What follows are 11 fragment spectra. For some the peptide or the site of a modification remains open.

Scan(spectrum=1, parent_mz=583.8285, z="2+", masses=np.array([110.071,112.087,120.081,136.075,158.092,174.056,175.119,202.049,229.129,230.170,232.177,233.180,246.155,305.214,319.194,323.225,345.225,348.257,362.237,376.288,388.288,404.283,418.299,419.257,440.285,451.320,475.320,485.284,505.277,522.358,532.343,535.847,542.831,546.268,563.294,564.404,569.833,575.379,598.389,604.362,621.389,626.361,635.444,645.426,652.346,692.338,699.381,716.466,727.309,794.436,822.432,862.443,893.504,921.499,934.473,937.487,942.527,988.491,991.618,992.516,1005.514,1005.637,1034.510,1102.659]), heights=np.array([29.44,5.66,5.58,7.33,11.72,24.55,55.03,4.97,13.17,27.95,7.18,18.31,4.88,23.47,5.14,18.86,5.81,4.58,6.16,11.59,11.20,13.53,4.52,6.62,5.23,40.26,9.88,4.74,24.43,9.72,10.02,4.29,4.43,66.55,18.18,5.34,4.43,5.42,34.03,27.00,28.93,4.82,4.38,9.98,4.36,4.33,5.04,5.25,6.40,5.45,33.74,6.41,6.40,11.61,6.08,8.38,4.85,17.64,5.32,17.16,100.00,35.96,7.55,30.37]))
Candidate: [+304.2071]-GLEW[+31.9898]VAR (confidence 90%)
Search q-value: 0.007
Annotation: y1 = 175.119; y2 = 246.155; y3 = 345.225; y4 = 563.294; y5 = 692.338; b1 = 362.237; b2 = 475.320; b3 = 604.362; b4 = 822.432; b5 = 921.499; y1-NH3 = 158.092; y2-NH3 = 229.129; y4-NH3 = 546.268; a4 = 794.436; a5 = 893.504; imm R-NH3 = 112.087; intact tag = 305.214

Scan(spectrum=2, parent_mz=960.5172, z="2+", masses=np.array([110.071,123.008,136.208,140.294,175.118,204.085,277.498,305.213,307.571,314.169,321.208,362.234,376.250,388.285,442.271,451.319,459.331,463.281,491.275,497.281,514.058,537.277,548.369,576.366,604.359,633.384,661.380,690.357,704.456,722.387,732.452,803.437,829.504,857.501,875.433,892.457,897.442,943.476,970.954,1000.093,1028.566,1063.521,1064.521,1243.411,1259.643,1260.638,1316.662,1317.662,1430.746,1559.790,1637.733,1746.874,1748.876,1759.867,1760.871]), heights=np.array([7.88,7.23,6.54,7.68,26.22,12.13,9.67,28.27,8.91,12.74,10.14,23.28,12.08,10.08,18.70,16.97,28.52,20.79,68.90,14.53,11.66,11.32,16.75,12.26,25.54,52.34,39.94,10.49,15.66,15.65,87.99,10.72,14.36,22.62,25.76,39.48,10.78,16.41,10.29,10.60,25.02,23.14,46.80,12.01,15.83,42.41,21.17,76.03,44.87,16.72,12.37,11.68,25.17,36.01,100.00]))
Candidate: [+304.2071]-GELGPVGNP[+15.9949]GPAGPAGPR (confidence 70%) or another sequence or form (confidence 30%)
Annotation: y1 = 175.118; y5 = 497.281; y8 = 722.387; y10 = 892.457; y12 = 1063.521; y14 = 1259.643; y15 = 1316.662; b1 = 362.234; b2 = 491.275; b3 = 604.359; b4 = 661.380; b6 = 857.501; b8 = 1028.566; y6-NH3 = 537.277; y10-NH3 = 875.433; a2 = 463.281; a3 = 576.366; a4 = 633.384; a6 = 829.504; intact tag = 305.213

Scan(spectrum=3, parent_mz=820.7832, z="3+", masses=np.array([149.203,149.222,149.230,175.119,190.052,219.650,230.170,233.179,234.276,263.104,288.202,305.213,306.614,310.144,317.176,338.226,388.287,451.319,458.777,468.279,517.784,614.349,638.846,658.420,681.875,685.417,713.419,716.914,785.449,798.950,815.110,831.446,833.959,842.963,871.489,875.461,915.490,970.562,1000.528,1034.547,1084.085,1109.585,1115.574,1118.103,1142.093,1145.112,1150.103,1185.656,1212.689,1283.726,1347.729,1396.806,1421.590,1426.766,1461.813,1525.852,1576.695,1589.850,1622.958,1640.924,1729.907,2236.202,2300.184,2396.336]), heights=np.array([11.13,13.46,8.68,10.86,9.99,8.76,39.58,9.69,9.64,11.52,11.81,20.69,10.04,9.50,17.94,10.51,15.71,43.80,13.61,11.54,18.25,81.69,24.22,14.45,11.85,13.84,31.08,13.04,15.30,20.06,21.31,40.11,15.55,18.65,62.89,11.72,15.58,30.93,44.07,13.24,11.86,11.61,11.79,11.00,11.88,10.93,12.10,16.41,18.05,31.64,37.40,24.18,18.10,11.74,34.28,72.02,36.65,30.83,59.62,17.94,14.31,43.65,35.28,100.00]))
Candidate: [+304.2071]-TIRPM[+15.9949]DIEAIEASVM[+31.9898]K[+304.2071] (confidence 70%) or [+304.2071]-TIRP[+15.9949]MDIEAIEASVM[+31.9898]K[+304.2071] (confidence 20%)
Same sequence; the site is what is uncertain.
Protein: Pyruvate dehydrogenase E1 component subunit beta, mitochondrial (Pdhb, Q9D051); Location: 270-285
Annotation, taking the likeliest candidate: y1 = 451.319; y2 = 614.349; y3 = 713.419; y5 = 871.489; y6 = 1000.528; y10 = 1426.766; b3^2 = 338.226; b6^2 = 517.784; b8^2 = 638.846; b9 = 1347.729; b11 = 1589.850; b3-NH3 = 658.420; b6-CH4SO = 970.562; b8-CH4SO = 1212.689; b9-CH4SO = 1283.726; b10-CH4SO = 1396.806; b11-CH4SO = 1525.852; b13-H2O = 1729.907; b14-NH3^2 = 915.490; parent-NH3^3 = 815.110; intact tag = 305.213

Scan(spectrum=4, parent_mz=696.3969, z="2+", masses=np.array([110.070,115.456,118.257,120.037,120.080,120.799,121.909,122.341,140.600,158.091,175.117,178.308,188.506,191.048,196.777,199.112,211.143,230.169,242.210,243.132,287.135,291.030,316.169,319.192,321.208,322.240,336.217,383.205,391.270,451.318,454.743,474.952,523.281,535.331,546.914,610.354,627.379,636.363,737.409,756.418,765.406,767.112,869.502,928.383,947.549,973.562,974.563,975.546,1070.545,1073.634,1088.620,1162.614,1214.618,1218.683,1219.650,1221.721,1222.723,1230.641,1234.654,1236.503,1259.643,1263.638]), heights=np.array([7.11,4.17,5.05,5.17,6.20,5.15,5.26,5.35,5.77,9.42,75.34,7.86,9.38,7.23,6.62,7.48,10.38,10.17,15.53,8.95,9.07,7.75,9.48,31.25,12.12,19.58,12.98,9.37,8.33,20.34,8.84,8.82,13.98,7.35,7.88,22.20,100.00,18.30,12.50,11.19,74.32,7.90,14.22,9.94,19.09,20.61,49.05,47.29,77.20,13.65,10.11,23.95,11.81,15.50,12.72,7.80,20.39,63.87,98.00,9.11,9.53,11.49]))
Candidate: [+304.2071]-W[+31.9898]LEPLLER (confidence 90%)
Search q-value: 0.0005
Annotation: y1 = 175.117; y5 = 627.379; y6 = 756.418; y7 = 869.502; b1 = 523.281; b2 = 636.363; b3 = 765.406; b5 = 975.546; b6 = 1088.620; y1-NH3 = 158.091; y2-NH3 = 287.135; y5-NH3 = 610.354; a3 = 737.409; a5 = 947.549

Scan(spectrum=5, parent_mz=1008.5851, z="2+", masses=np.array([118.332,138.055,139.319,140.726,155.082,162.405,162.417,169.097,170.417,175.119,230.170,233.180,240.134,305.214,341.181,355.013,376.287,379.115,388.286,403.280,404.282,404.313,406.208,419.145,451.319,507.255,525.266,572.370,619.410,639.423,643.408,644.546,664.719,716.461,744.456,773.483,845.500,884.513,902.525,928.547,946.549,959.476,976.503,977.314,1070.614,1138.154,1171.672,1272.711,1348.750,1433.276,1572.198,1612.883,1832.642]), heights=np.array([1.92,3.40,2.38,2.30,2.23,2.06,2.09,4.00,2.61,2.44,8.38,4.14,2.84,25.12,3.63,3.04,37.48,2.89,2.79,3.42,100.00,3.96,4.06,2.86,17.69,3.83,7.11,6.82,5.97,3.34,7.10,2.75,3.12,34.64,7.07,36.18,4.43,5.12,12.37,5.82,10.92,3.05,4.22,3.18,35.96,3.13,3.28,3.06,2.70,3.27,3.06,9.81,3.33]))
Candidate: [+304.2071]-VPAATTTPAEGPPAK[+304.2071] (confidence 99%)
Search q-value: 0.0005; Protein: Serine/threonine-protein kinase MRCK gamma (Cdc42bpg, Q80UW5); Location: 860-874
Annotation: y1 = 451.319; y3 = 619.410; y4 = 716.461; y5 = 773.483; y6 = 902.525; y8 = 1070.614; y9 = 1171.672; y10 = 1272.711; y14 = 1612.883; b1 = 404.282; b3 = 572.370; b4 = 643.408; b5 = 744.456; b6 = 845.500; b7 = 946.549; y6-H2O = 884.513; b7-H2O = 928.547; a1 = 376.287; internal GP = 155.082; internal PA = 169.097; internal PAA = 240.134; internal PAAT = 341.181; intact tag = 305.214

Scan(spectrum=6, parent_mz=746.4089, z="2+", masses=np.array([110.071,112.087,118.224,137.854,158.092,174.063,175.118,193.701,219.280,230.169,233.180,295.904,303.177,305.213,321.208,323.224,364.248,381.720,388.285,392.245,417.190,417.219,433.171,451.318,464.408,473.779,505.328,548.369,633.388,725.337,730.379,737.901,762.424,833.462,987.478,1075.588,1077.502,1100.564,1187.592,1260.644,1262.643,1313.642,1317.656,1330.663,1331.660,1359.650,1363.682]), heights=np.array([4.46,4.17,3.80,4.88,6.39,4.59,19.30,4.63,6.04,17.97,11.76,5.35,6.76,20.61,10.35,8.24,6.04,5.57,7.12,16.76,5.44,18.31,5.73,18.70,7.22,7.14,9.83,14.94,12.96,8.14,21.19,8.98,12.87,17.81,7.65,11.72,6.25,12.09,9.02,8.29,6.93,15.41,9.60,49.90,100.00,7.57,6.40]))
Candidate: [+304.2071]-SLQEALENAGR (confidence 99%)
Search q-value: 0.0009; Protein: Nuclear pore complex protein Nup155 (Nup155, Q99P88); Location: 18-28
Annotation: y1 = 175.118; y3 = 303.177; y4 = 417.219; y7 = 730.379; y9 = 987.478; y10 = 1100.564; b1 = 392.245; b2 = 505.328; b3 = 633.388; b4 = 762.424; b5 = 833.462; b7 = 1075.588; y1-NH3 = 158.092; a1 = 364.248; imm R-NH3 = 112.087; intact tag = 305.213

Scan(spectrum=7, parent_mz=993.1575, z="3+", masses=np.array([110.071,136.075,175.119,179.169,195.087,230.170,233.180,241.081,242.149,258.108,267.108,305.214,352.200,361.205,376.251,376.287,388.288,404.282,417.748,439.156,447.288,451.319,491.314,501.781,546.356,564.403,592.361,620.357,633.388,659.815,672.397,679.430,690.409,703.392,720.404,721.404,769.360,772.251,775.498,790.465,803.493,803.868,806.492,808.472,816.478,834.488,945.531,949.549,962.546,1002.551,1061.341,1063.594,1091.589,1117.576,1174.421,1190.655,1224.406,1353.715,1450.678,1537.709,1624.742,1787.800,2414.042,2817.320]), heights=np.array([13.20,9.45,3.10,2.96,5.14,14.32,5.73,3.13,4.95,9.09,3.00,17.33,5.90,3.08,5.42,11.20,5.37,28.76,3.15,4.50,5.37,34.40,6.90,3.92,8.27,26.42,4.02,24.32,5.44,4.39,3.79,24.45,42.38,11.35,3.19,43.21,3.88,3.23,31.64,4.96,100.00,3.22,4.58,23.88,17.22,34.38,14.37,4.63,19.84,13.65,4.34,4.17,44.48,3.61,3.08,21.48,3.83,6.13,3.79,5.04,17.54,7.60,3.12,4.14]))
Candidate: [+304.2071]-VSETLQEVYSSDW[+31.9898]DGHEDLK[+304.2071] (confidence 90%)
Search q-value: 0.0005; Protein: Bridging integrator 2 (Bin2, D3Z6Q9); Location: 81-100
Annotation: y1 = 451.319; y2 = 564.403; y3 = 679.430; y4 = 808.472; y5 = 945.531; y6 = 1002.551; y6^2 = 501.781; y7 = 1117.576; y9 = 1450.678; y10 = 1537.709; y10^2 = 769.360; y11 = 1624.742; y12 = 1787.800; b1 = 404.282; b2 = 491.314; b3 = 620.357; b4 = 721.404; b5 = 834.488; b6 = 962.546; b7 = 1091.589; b8 = 1190.655; b9 = 1353.715; b18 = 2414.042; y4-H2O = 790.465; y8-NH3^2 = 659.815; y11-H2O^2 = 803.868; b4-H2O = 703.392; b5-H2O = 816.478; a1 = 376.287; a3 = 592.361; a5 = 806.492; a7 = 1063.594; internal GH = 195.087; internal LQ = 242.149; internal QE = 258.108; internal HE = 267.108; internal DGHE = 439.156; imm H = 110.071; imm Y = 136.075; intact tag = 305.214

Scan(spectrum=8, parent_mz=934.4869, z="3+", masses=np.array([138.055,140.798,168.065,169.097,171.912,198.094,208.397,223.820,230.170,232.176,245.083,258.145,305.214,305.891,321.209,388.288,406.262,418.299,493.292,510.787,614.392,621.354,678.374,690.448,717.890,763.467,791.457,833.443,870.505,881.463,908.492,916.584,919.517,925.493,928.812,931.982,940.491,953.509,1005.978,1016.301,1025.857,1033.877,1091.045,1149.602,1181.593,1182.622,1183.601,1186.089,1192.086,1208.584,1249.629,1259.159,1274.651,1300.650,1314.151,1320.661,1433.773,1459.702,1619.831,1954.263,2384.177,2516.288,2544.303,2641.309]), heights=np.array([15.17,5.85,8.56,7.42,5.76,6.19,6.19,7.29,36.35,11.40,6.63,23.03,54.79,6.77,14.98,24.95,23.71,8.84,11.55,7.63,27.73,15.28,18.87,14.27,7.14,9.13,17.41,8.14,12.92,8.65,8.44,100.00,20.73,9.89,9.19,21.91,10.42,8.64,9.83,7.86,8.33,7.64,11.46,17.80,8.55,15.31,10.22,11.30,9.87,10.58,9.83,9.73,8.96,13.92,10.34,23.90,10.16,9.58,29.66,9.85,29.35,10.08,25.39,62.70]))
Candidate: [+304.2071]-TSQGLQTEQRADLEC[+45.9877]TK[+304.2071]PAA (confidence 90%)
Protein: Complement C3 (C3, P01027); Location: 647-666
Annotation: y3 = 258.145; y4 = 690.448; y6 = 940.491; y8 = 1182.622; y17^2 = 1091.045; b1 = 406.262; b2 = 493.292; b3 = 621.354; b4 = 678.374; b5 = 791.457; b6 = 919.517; b8 = 1149.602; b10 = 1433.773; b12 = 1619.831; b15^2 = 1005.978; b17 = 2544.303; a5 = 763.467; parent-NH3^3 = 928.812; intact tag = 305.214

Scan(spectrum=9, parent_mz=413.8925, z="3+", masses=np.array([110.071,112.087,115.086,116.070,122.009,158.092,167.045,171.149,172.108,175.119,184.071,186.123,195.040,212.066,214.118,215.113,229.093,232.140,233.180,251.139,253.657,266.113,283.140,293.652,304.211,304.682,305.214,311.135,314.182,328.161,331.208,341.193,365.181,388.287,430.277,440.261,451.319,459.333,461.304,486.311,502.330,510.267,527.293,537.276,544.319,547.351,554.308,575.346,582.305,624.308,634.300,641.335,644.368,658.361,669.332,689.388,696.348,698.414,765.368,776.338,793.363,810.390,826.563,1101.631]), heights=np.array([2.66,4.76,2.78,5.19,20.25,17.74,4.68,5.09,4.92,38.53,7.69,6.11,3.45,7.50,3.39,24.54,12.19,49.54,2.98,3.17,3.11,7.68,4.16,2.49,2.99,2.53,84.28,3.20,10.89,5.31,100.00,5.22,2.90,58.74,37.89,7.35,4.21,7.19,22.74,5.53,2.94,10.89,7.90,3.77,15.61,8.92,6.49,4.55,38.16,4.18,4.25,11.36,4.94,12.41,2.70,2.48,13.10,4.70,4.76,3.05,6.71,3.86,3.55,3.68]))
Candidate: C[+45.9877]K[+304.2071]NNVVGR (confidence 90%)
Protein: Basement membrane-specific heparan sulfate proteoglycan core protein (Hspg2, Q05793); Location: 894-901
Annotation: y1 = 175.119; y2 = 232.140; y3 = 331.208; y4 = 430.277; y5 = 544.319; y6 = 658.361; b2 = 582.305; b3 = 696.348; b4 = 810.390; y1-NH3 = 158.092; y2-NH3 = 215.113; y3-NH3 = 314.182; y5-NH3 = 527.293; y6-NH3 = 641.335; b2-NH3^2 = 283.140; b4-NH3 = 793.363; a1 = 122.009; a2 = 554.308; internal NV-CO = 186.123; internal NV = 214.118; internal NN = 229.093; internal NNV = 328.161; internal K[+304.2071]N = 547.351; imm R-NH3 = 112.087; intact tag = 305.214

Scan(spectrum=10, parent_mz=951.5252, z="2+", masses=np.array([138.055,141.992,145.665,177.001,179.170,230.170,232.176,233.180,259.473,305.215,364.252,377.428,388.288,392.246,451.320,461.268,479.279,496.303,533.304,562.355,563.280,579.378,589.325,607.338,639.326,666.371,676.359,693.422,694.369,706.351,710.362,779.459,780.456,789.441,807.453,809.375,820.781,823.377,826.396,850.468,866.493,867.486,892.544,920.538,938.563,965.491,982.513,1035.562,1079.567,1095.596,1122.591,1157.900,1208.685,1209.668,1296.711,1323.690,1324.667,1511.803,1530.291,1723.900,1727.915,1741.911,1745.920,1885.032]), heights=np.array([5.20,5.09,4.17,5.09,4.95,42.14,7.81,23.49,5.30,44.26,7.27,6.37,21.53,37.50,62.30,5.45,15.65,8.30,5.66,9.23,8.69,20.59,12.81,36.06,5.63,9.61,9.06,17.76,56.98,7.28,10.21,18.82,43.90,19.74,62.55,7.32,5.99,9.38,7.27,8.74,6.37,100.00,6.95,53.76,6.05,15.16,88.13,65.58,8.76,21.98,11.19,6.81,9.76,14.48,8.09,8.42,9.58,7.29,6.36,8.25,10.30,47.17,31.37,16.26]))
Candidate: [+304.2071]-SSQSLLDSSNQK[+304.2071] (confidence 75%) or another sequence or form (confidence 25%)
Annotation: y1 = 451.320; y2 = 579.378; y3 = 693.422; y4 = 780.456; y5 = 867.486; y6 = 982.513; y7 = 1095.596; y8 = 1208.685; b1 = 392.246; b2 = 479.279; b3 = 607.338; b4 = 694.369; b5 = 807.453; b6 = 920.538; b7 = 1035.562; b8 = 1122.591; y2-NH3 = 562.355; y6-NH3 = 965.491; b2-H2O = 461.268; b3-H2O = 589.325; b4-H2O = 676.359; b5-H2O = 789.441; a1 = 364.252; a4 = 666.371; a5 = 779.459; a6 = 892.544; intact tag = 305.215

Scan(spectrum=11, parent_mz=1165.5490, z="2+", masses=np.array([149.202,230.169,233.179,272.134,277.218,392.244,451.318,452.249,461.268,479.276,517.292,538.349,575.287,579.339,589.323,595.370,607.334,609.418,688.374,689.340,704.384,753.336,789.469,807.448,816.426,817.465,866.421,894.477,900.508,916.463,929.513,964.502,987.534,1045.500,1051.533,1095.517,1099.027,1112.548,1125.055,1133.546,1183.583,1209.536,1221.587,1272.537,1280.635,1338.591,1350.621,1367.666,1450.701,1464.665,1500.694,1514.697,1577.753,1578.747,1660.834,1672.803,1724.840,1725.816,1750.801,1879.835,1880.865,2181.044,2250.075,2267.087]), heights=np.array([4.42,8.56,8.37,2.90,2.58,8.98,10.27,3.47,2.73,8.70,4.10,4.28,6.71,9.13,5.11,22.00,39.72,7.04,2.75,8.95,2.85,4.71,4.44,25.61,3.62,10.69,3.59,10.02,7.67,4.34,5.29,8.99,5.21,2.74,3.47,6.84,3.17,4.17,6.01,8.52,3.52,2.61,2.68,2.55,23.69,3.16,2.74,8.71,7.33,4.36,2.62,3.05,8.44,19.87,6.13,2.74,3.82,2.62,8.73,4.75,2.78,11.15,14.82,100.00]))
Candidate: [+304.2071]-M[+15.9949]EGDLNEM[+31.9898]EIQLSQANR (confidence 40%) or another sequence or form (confidence 60%)
Annotation: y5 = 575.287; y6 = 688.374; y7 = 816.426; y8 = 929.513; y10 = 1221.587; y11 = 1350.621; y12 = 1464.665; y13 = 1577.753; b1 = 452.249; b4 = 753.336; b5 = 866.421; b8 = 1272.537; y2-NH3 = 272.134; b2-CH4SO = 517.292; b4-CH4SO = 689.340; b6-CH4SO = 916.463; parent-CH4SO^2 = 1133.546

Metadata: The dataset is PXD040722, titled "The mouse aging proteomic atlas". The sample under study is from Mus musculus. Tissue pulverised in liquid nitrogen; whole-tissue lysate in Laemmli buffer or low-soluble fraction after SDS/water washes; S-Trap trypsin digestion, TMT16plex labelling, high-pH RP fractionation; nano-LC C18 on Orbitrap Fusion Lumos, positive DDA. The digestion used trypsin. Source instrument: Orbitrap Fusion Lumos.